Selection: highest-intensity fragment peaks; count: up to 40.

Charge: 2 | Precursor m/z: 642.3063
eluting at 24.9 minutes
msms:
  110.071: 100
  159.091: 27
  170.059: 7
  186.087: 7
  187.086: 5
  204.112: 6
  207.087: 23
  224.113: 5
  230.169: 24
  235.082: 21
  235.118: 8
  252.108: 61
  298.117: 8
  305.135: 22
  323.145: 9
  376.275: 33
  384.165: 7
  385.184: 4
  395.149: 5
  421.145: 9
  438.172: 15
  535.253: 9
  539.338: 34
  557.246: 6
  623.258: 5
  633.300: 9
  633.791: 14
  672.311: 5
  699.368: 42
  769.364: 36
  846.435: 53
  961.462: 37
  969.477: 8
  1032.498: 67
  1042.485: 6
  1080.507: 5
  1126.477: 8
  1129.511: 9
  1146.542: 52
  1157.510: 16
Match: HNADFC[+57.0215]YK[+229.1629] 99%
Mods: carbamidomethylation on C6 and a TMT 6/10/11-plex tag on K8
Explained intensity: 75%
Backbone bonds with an ion: 7 of 7
Taxon: Felis catus
Fragment annotation:
  110.071 imm. H
  186.087 int. NA
  224.113 a2
  230.169 tag ion
  235.082 b2-NH3
  252.108 b2
  305.135 b3-H2O
  323.145 b3
  376.275 y1
  421.145 b4-NH3
  438.172 b4
  539.338 y2
  633.300 p-H2O++
  633.791 p-NH3++
  699.368 y3
  846.435 y4
  961.462 y5
  1032.498 y6
  1129.511 y7-NH3
  1146.542 y7

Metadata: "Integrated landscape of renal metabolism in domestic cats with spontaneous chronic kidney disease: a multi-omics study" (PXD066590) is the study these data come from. The origin of the sample is Felis catus. The sample: material: kidney cortex. Digest: trypsin. Spectra from Orbitrap Fusion Lumos.